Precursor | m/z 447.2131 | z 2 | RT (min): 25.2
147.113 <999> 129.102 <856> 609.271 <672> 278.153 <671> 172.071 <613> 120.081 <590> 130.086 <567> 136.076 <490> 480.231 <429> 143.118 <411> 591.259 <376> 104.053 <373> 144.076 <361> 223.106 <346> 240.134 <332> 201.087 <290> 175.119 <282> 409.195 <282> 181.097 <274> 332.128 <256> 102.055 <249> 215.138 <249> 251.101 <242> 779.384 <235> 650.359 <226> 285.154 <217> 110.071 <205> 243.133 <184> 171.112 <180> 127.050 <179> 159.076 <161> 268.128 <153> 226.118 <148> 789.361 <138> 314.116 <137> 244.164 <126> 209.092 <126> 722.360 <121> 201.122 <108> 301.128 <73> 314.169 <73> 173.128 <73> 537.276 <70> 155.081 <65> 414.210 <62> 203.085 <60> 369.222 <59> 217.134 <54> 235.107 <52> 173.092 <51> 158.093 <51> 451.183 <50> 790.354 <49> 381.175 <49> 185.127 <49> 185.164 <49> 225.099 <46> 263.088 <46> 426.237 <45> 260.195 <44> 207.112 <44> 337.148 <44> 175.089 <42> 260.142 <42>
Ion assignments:
| m/z | ion |
|---|---|
| 147.113 | y1 +K |
| 278.153 | y2 +M |
| 409.195 | y3 +M |
| 480.231 | y4 +A |
| 609.271 | y5 +E |
| 722.360 | y6 +L |
| 779.384 | y7 +G |
| 172.071 | b2 +NG |
| 285.154 | b3 +L |
| 129.102 | y1-18 |
| 130.086 | y1-17 |
| 260.142 | y2-18 |
| 591.259 | y5-18 |
| 268.128 | b3-17 |
| 144.076 | a2 |
| 143.118 | int. GL-28 |
| 171.112 | int. GL |
| 173.092 | int. EA-28 |
| 175.089 | int. AM-28 |
| 201.087 | int. EA |
| 203.085 | int. AM |
| 215.138 | int. LE-28 |
| 243.133 | int. LE |
| 263.088 | int. MM |
| 314.116 | int. EAM-18 |
| 314.169 | int. LEA |
| 332.128 | int. EAM |
| 102.055 | Imm-E |
| 104.053 | Imm-M |
Peptide candidates:
#1 NGLEAMMK	99%
Modified residues: none; Molecular formula: C36H64N10O12S2; Calculated monoisotopic mass: 892.4147 Da; Precursor error: -3.4 ppm; Backbone bonds with an ion: 7 of 7; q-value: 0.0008; Neutral mass: 892.412 Da; Order not shown by the fragments: none

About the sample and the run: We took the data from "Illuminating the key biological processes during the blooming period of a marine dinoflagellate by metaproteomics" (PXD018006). Organism: Prorocentrum donghaiense. Metaproteomic comparison of field-collected cells of the bloom-forming marine dinoflagellate Prorocentrum donghaiense at non-bloom, mid-bloom and late-bloom stages, asking how high biomass growth is sustained under low CO2 and inorganic nutrients. The deposited runs appear to be high-pH fractions of peptide samples. Protein digestion was performed with trypsin. Instrument and fragmentation method: Q Exactive HF, HCD.